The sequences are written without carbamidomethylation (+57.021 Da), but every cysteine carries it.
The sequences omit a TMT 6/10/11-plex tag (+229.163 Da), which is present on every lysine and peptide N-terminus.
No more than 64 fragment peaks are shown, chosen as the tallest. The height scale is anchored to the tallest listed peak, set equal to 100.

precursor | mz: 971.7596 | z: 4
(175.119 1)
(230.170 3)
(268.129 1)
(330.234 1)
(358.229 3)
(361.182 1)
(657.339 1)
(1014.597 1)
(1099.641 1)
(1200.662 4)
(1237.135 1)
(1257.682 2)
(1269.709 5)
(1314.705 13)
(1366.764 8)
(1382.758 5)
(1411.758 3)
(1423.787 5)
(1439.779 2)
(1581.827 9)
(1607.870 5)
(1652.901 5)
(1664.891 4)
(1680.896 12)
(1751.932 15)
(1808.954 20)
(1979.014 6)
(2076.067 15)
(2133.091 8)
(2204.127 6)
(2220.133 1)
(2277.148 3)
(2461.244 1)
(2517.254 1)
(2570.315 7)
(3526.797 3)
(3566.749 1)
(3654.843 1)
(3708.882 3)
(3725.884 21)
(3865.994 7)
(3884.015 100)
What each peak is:
175.119,y1
230.170,intact tag
268.129,internal GPP[Oxidation]
330.234,a2
358.229,b2
361.182,y3
657.339,b5
1014.597,b6
1099.641,y8
1200.662,b8
1237.135,y25++
1257.682,b9
1269.709,y10
1314.705,b10
1366.764,y11
1411.758,b11
1423.787,y12
1581.827,b13
1607.870,y14
1652.901,a14
1664.891,y15
1680.896,b14
1751.932,b15
1808.954,b16
1979.014,y19
2076.067,b19
2133.091,b20
2204.127,y22
2220.133,b21
2277.148,b22
2461.244,b24
2570.315,y26
3526.797,y34
3884.015,p
Putative peptide: GAP[Oxidation]GEKGEGGPP[Oxidation]GVAGPP[Oxidation]GGSGP[Oxidation]AGPP[Oxidation]GPQGVKGER
Match probability: 0.50
Alternative assignments: GAP[Oxidation]GEKGEGGPP[Oxidation]GVAGPP[Oxidation]GGSGPAGP[Oxidation]P[Oxidation]GPQGVKGER - 0.20
Same sequence; the site is what is uncertain.

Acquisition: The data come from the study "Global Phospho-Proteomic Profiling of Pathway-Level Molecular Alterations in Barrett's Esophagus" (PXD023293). Sample from Homo sapiens. Protease: trypsin. The measurements were made on Q Exactive HF-X. Fragment peaks have been charge-reduced to 1+ wherever their charge could be determined.